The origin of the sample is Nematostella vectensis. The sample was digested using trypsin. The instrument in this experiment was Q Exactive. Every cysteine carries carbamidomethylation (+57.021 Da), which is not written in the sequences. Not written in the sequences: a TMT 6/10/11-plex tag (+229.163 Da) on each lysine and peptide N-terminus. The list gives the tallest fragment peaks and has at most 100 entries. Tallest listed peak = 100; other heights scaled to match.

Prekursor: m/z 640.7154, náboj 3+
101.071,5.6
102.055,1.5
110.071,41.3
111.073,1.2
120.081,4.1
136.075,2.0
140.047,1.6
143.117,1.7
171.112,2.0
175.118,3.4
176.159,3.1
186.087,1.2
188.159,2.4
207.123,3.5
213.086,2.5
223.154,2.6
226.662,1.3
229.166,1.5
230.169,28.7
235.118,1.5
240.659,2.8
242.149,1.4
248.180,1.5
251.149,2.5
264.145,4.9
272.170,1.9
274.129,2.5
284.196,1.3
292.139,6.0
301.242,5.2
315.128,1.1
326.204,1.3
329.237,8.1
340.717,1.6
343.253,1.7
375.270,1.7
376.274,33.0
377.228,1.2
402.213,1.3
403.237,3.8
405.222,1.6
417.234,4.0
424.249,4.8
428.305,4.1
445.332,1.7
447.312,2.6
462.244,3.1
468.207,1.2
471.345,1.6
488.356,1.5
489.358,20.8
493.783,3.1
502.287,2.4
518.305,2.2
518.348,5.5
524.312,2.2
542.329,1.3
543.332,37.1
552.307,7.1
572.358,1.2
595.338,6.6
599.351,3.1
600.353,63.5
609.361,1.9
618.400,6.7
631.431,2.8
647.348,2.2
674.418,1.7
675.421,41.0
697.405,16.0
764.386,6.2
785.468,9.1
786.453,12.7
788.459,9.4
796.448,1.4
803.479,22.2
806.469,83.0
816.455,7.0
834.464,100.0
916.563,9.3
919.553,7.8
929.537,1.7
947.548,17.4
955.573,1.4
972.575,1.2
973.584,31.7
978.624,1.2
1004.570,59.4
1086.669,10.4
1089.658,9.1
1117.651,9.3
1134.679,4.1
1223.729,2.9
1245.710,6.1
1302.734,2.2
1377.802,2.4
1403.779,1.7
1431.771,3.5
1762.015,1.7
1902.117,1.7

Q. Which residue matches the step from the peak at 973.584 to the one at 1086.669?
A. Spacing 113.085 -> leucine or isoleucine (L/I), residue mass 113.084.

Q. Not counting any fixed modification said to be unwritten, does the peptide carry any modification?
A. None to report.

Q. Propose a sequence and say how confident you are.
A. VVDGPHLGLQGEIK 99%

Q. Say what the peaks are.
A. 101.07: imm(Q), 102.06: imm(E), 110.07: imm(H), 111.07: imm(H) isotope, 143.12: int(LG-28), 171.11: int(LG), 186.09: int(QG), 207.12: int(PH-28), 223.15: int(HL-28), 230.17: whole tag, 235.12: int(PH), 242.15: int(LQ), 251.15: int(HL), 284.20: int(LGL), 292.14: int(GPH), 301.24: a1, 315.13: int(QGE), 329.24: b1, 376.27: y1, 405.22: int(GPHL), 428.31: b2, 471.35: y2-18, 489.36: y2, 493.78: b8-18(2+), 518.31: int(PHLGL), 543.33: b3, 572.36: a4, 600.35: b4, 618.40: y3, 675.42: y4, 697.41: b5, 785.47: y5-18, 786.45: y5-17, 796.45: y13(2+), 803.48: y5, 806.47: a6, 816.46: b6-18, 834.46: b6, 916.56: y6, 919.55: a7, 929.54: b7-18, 947.55: b7, 955.57: y7-18, 973.58: y7, 1004.57: b8, 1086.67: y8, 1089.66: a9, 1117.65: b9, 1223.73: y9, 1245.71: b10, 1302.73: b11, 1377.80: y11, 1403.78: a12, 1431.77: b12

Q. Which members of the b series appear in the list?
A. b1, b2, b3, b4, b5, b6, b7, b8, b9, b10, b11 and b12.

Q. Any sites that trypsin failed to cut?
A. The peptide contains none.